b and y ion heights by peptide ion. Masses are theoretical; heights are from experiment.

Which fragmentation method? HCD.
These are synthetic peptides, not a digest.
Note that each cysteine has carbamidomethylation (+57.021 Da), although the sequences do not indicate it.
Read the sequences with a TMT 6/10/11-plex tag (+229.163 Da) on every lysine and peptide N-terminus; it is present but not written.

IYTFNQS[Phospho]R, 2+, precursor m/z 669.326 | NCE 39
175.119 999 y1
343.254 519 b1
506.318 260 b2
607.365 360 b3
754.434 170 b4
868.477 130 b5
996.535 30 b6

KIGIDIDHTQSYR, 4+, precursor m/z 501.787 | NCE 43
175.119 330 y1
294.218 110 b1(2+)
338.182 60 y2
350.760 50 b2(2+)
379.270 230 b3(2+)
396.193 20 y6(2+)
425.214 160 y3
435.812 110 b4(2+)
450.943 30 b8(3+)
484.626 30 b9(3+)
493.326 999 b5(2+)
549.868 60 b6(2+)
553.273 230 y4
587.428 40 b1
607.381 490 b7(2+)
654.321 300 y5
675.911 10 b8(2+)
757.534 20 b3
791.379 70 y6
906.406 20 y7
985.645 30 b5

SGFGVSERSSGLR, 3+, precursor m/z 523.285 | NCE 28
175.119 859 y1
288.203 30 y2
317.202 70 b1
338.198 699 y6(2+)
345.224 70 y3
374.224 60 b2
402.720 30 y7(2+)
432.257 80 y4
446.236 40 y8(2+)
519.289 340 y5
521.292 100 b3
524.281 589 y10(2+)
525.282 290 b8(2+)
568.799 70 b9(2+)
578.314 609 b4
597.815 50 y11(2+)
612.315 60 b10(2+)
626.326 110 y12(2+)
640.825 330 b11(2+)
677.382 250 b5
697.367 999 b12(2+)
764.414 60 b6
893.457 100 b7

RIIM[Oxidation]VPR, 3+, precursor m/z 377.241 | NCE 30
136.589 52 y2(2+)
175.119 568 y1
186.124 17 y3(2+)
193.639 603 b1(2+)
250.181 103 b2(2+)
272.172 999 y2
306.723 207 b3(2+)
316.183 34 y5(2+)
372.725 17 y6(2+)
380.241 413 b4(2+)
386.271 121 b1
429.775 293 b5(2+)
478.302 34 b6(2+)
499.355 52 b2
518.276 413 y4
612.439 34 b3
631.360 69 y5
744.444 34 y6
759.475 34 b4

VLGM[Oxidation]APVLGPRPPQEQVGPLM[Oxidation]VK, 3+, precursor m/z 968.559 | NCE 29
329.239 999 b1
376.276 644 y1
442.323 548 b2
445.273 64 y6(2+)
475.344 258 y2
499.344 258 b3
622.380 97 y3
646.380 193 b4
668.902 161 b11(2+)
717.417 290 b5
784.439 161 y12(2+)
832.516 97 y5
889.538 226 y6
894.506 129 b15(2+)
911.016 32 y14(2+)
913.538 129 b7
939.527 161 y15(2+)
958.535 161 b16(2+)
988.606 64 y7
996.069 64 y16(2+)
1008.069 129 b17(2+)
1026.622 129 b8
1036.580 129 b18(2+)
1083.643 64 b9
1094.130 419 y18(2+)
1116.665 97 y8
1129.648 258 y19(2+)
1141.648 64 b20(2+)
1203.166 32 y20(2+)
1215.166 64 b21(2+)
1231.677 161 y21(2+)
1264.700 32 b22(2+)
1288.219 193 y22(2+)
1373.766 258 y10
1567.872 129 y12

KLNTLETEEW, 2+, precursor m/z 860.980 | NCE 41
205.097 190 y1
514.847 579 b5(2+)
579.368 999 b6(2+)
587.428 420 b1
629.892 270 b7(2+)
694.414 110 b8(2+)
700.512 120 b2
758.935 20 b9(2+)
814.555 340 b3
915.603 220 b4
1028.687 130 b5
1157.729 140 b6
1258.777 40 b7
1387.820 20 b8

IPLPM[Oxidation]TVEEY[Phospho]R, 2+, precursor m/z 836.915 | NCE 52
175.119 589 y1
343.254 999 b1
418.149 519 y2
440.307 150 b2
547.191 190 y3
553.391 250 b3
676.234 40 y4
775.302 230 y5
876.350 50 y6

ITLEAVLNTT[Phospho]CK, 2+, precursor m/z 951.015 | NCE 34
343.254 999 b1
376.276 420 y1
444.302 519 b2
536.306 759 y2
557.386 380 b3
686.429 759 b4
757.466 959 b5
856.534 979 b6
969.618 470 b7
1083.661 280 b8
1184.709 70 b9
1215.601 50 y8
1558.775 70 y11

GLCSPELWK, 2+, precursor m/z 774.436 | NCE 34
287.192 480 b1
376.276 999 y1
400.276 509 b2
451.271 20 y5(2+)
560.306 509 b3
562.355 579 y2
647.338 539 b4
675.439 360 y3
804.482 50 y4
873.434 370 b6
901.534 460 y5
986.518 280 b7
988.567 180 y6
1148.597 130 y7
1172.597 110 b8
1261.681 20 y8

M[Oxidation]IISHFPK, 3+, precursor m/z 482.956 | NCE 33
237.168 90 y2(2+)
310.702 30 y3(2+)
376.276 110 y1
377.206 10 b1
379.232 20 y4(2+)
414.236 250 b5(2+)
473.328 999 y2
487.770 40 b6(2+)
490.290 40 b2
603.374 80 b3
620.397 100 y3
690.406 160 b4
827.465 30 b5

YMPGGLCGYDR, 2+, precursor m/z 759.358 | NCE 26
175.119 380 y1
290.146 10 y2
393.234 390 b1
497.724 20 y9(2+)
510.231 40 y4
524.274 699 b2
563.244 30 y10(2+)
670.261 30 y5
678.348 30 b4
735.370 80 b5
783.345 20 y6
840.367 30 y7
848.454 160 b6
897.388 60 y8
994.441 999 y9
1008.484 100 b7
1065.506 70 b8
1125.482 380 y10
1228.569 60 b9
1343.596 470 b10

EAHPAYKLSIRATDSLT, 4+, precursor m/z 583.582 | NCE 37
120.066 459 y1
233.150 40 y2
284.158 149 b3(2+)
332.684 40 b4(2+)
359.213 216 b1
368.203 108 b5(2+)
419.245 40 b7(3+)
430.250 607 b2
449.735 13 b6(2+)
456.940 13 b8(3+)
485.950 13 b9(3+)
567.309 756 b3
575.679 27 b11(3+)
599.358 27 b12(3+)
628.364 54 b7(2+)
671.383 999 b14(3+)
684.906 27 b8(2+)
700.393 661 b15(3+)
717.430 54 y11(2+)
728.422 54 b9(2+)
738.088 81 b16(3+)
798.962 122 y12(2+)
834.480 95 y13(2+)
883.006 203 y14(2+)
963.511 40 y9
1006.570 27 b14(2+)